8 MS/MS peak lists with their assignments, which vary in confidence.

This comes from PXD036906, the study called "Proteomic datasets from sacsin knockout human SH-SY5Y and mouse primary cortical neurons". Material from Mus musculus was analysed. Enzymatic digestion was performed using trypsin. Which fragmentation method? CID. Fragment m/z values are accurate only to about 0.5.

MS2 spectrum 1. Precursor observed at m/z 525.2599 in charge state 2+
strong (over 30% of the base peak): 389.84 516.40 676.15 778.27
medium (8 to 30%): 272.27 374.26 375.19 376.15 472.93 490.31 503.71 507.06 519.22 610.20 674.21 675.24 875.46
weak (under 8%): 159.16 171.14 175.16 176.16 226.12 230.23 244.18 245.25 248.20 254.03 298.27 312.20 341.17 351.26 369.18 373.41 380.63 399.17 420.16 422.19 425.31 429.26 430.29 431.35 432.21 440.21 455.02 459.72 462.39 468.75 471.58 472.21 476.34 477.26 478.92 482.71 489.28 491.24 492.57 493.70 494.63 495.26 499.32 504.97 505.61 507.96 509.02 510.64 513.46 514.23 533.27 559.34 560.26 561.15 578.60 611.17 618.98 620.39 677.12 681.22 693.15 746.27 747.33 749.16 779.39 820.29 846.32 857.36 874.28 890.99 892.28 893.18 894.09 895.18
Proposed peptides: {"[+42.0106]-AGTPAPNSHR": "99%"}
Calculated monoisotopic mass: 1048.5050 Da | Matched intensity: 44% | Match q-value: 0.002
Fragment assignments: 175.16 = y1, 244.18 = a3, 272.27 = b3, 351.26 = b4-H2O, 389.84 = y7++, 422.19 = b5-H2O, 516.40 = precursor-H2O++, 519.22 = b6-H2O, 610.20 = y5, 611.17 = y5 13C, 681.22 = y6, 778.27 = y7, 779.39 = y7 13C, 875.46 = b9

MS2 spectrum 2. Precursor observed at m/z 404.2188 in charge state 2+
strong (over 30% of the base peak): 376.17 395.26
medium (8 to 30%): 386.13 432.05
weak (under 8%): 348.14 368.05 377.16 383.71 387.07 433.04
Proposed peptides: unassigned

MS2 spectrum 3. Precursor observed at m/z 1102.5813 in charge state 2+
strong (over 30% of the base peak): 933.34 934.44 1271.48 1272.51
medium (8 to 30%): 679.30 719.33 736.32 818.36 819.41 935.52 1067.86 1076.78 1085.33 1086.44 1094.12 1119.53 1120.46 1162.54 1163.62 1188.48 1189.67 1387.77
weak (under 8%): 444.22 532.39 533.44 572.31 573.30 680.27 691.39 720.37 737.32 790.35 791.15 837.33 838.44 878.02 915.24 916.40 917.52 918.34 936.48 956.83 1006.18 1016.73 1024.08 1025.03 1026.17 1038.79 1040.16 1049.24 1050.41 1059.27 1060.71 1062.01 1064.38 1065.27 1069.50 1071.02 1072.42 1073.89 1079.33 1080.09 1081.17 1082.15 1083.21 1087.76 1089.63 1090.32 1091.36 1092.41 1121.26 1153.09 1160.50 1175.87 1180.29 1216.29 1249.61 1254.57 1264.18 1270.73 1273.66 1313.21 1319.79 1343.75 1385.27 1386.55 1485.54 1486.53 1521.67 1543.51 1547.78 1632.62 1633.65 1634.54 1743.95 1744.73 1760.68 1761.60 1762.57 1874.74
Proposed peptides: unknown

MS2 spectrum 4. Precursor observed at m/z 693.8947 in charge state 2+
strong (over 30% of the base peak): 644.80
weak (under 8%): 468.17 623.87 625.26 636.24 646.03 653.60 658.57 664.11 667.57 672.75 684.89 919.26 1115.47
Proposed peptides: {"[+229.1629]-GRLS[+79.9663]PVPVPR": "70%", "another sequence or form": "30%"}
Fragment assignments: 468.17 = y4, 625.26 = b4-H3PO4, 644.80 = precursor-H3PO4++, 664.11 = y6, 684.89 = precursor-H2O++, 919.26 = b6, 1115.47 = b8

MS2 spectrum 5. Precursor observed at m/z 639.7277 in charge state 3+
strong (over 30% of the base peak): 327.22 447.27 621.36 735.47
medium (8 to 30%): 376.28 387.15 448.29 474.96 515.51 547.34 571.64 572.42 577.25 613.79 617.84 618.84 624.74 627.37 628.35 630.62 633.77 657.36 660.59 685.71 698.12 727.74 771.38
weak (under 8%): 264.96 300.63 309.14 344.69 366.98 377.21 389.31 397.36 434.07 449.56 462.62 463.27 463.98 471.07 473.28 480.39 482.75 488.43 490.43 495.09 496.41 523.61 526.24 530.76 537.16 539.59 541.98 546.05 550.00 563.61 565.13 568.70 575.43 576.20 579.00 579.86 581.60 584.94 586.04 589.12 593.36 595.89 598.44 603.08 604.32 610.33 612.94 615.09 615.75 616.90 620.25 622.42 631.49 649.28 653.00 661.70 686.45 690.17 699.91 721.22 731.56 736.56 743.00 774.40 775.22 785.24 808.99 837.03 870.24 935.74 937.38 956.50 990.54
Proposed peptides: unidentified

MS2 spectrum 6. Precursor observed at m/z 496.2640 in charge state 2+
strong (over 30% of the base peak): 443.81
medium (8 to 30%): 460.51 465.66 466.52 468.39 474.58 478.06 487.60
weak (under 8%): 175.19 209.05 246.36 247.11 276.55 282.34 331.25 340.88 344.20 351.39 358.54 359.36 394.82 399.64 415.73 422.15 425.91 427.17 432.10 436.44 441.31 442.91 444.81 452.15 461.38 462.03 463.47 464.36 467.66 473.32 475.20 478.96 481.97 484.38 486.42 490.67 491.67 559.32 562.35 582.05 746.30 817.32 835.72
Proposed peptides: no reliable match

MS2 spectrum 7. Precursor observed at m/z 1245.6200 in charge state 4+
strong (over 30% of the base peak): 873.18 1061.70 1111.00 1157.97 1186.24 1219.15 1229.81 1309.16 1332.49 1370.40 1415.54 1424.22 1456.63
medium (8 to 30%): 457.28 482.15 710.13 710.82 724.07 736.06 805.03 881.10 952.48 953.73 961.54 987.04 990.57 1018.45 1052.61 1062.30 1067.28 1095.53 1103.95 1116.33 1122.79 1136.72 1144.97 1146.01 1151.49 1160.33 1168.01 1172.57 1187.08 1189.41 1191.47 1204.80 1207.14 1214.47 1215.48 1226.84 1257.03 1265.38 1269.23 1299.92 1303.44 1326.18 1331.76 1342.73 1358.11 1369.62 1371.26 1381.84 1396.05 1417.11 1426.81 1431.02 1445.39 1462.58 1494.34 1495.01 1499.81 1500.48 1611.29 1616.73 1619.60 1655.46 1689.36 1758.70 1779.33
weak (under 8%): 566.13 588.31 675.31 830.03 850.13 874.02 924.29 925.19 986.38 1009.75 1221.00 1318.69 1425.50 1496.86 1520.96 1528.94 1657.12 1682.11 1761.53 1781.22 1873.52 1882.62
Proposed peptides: no confident match

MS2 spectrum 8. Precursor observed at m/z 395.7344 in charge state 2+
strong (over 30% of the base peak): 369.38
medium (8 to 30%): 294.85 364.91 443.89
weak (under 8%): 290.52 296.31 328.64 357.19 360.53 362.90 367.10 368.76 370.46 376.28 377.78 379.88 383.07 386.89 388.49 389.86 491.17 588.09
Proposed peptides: unidentified